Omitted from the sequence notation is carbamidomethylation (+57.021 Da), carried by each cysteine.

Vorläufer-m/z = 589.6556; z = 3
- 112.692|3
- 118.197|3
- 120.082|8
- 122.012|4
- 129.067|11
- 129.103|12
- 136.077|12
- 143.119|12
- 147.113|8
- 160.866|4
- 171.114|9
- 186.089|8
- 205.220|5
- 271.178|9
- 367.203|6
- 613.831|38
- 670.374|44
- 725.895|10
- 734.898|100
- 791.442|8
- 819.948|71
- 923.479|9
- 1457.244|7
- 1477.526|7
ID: GAGLQ(deam)LFRPSGITTGYK
Assignment confidence: confident
Other candidates: none
Elemental formula: C80H127N21O24
Monoisotopic mass: 1765.9363 Da
Precursor mass error: +4.9 ppm
Matched intensity: 90%
Cleavages seen: 8 of 16
Source protein: Beta-1,4-galactosyltransferase 7 (B4GALT7, Q9UBV7)
Position in protein: 237-253
Protein's organism: Homo sapiens
Stretches of unproven order: G1-A2, F7-R8, P9-T14, G15-Y16
Annotated peaks:
- immonium F, 120.082
- b2, 129.067
- y1-H2O, 129.103
- immonium Y, 136.077
- int(GL-CO), 143.119
- y1, 147.113
- int(GL), 171.114
- b3, 186.089
- y3, 367.203
- y11++, 613.831
- y12++, 670.374
- y13-H2O++, 725.895
- y13++, 734.898
- y14++, 791.442
- y15++, 819.948
- y9, 923.479

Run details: Sample origin: Homo sapiens. Proteins were subjected to digestion with trypsin. MS/MS fragmentation: HCD.